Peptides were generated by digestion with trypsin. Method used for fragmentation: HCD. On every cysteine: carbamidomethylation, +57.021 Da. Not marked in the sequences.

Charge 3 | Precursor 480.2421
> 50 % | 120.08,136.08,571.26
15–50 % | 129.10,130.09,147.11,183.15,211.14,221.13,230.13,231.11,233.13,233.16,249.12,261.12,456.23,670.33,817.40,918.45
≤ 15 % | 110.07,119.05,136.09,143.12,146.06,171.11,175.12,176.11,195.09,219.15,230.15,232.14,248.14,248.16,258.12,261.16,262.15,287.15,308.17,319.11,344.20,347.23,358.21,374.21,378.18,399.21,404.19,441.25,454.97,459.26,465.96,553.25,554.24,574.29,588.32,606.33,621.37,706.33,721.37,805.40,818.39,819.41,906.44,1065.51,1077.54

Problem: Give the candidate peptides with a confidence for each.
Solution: YPLFTFVN(+0.98)GHSR, probability 0.99

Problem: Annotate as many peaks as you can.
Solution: 175.12 y(1); 262.15 y(2); 399.21 y(3); 456.23 y(4); 571.26 y(5); 670.33 y(6); 817.40 y(7); 918.45 y(8); 1065.51 y(9); 261.12 b(2); 374.21 b(3); 553.25 y(5)-H2O; 233.13 a(2); 183.15 internal-PL-CO; 195.09 internal-GH; 211.14 internal-PL; 221.13 internal-FT-CO; 231.11 internal-FT-H2O; 233.16 internal-LF-CO; 249.12 internal-FT; 261.16 internal-LF; 358.21 internal-PLF; 459.26 internal-PLFT; 606.33 internal-PLFTF; 110.07 H immonium; 120.08 F immonium; 136.08 Y immonium

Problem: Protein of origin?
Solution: Cysteine protease ATG4C (ATG4C, Q96DT6), residues 413 to 424.

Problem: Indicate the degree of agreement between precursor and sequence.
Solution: Error +0.3 ppm vs. calculated m/z 480.2420.